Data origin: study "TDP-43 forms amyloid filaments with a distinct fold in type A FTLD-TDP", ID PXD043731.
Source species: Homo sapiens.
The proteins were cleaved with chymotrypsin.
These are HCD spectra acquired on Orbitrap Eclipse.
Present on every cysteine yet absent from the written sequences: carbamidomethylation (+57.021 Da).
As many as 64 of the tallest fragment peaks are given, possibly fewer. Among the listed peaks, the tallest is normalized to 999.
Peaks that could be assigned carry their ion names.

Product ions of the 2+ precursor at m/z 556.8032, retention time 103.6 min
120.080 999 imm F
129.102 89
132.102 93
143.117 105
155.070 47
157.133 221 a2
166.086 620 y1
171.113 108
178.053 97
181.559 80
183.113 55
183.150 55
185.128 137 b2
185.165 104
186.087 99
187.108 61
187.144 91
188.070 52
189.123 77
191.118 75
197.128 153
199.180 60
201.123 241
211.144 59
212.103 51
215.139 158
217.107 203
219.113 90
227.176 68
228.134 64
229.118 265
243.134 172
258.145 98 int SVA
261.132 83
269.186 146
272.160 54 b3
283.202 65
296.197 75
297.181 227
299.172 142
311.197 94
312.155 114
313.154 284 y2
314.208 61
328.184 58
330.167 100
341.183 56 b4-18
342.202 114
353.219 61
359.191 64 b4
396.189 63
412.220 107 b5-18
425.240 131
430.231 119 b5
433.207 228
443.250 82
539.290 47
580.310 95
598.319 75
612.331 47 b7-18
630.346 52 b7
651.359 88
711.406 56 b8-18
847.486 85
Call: AISSAISVAFF
Confidence: firm
Mods: none | Chemical formula: C53H81N11O15 | Monoisotopic mass: 1111.5914 Da | Error: +0.4 ppm | Matched intensity: 36% | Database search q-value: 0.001 | Organism: Homo sapiens | Neutral mass: 1111.592 Da | Order not fixed by the main ion series: A1-I2, I6-S7, V8-A9